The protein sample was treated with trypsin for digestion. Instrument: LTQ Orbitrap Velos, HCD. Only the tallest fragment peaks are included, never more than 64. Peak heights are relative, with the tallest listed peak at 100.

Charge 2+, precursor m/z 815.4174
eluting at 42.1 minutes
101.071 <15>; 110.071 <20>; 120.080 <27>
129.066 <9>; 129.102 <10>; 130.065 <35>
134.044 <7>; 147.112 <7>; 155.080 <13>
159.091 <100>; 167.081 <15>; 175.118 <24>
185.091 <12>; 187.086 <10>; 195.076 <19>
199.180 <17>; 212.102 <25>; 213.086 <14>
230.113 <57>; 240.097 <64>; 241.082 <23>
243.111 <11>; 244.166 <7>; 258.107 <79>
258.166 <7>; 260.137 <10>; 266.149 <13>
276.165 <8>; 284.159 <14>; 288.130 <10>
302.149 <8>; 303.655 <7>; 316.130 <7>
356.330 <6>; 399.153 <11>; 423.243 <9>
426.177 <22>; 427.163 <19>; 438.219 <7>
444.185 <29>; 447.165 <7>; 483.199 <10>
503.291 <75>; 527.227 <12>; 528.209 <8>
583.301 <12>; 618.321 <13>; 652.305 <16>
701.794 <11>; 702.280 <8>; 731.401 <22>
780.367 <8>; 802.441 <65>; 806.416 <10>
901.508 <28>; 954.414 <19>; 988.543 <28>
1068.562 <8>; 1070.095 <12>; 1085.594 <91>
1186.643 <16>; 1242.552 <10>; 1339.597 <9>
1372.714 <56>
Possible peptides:
1. QEWTPSVALDLNTR: very strong
PTMs: none; Formula: C71H112N20O24; Calculated mass: 1628.8158 Da; Share of listed intensity explained: 69%; Backbone bonds with an ion: 11 of 13; Order not fixed by the main ion series: Q1-E2, L11-N12
Assigned peaks: 101.071 a1, 159.091 imm. W, 167.081 PS-H2O internal, 175.118 y1, 185.091 PS internal, 230.113 a2, 240.097 b2-H2O, 241.082 b2-NH3, 258.107 b2, 266.149 PSV-H2O internal, 276.165 y2, 284.159 PSV internal, 316.130 EW internal, 426.177 b3-H2O, 427.163 b3-NH3, 444.185 b3, 503.291 y4, 527.227 b4-H2O, 528.209 b4-NH3, 618.321 y5, 731.401 y6, 802.441 y7, 806.416 parent-H2O 2+, 901.508 y8, 988.543 y9, 1068.562 y10-NH3, 1085.594 y10, 1186.643 y11, 1372.714 y12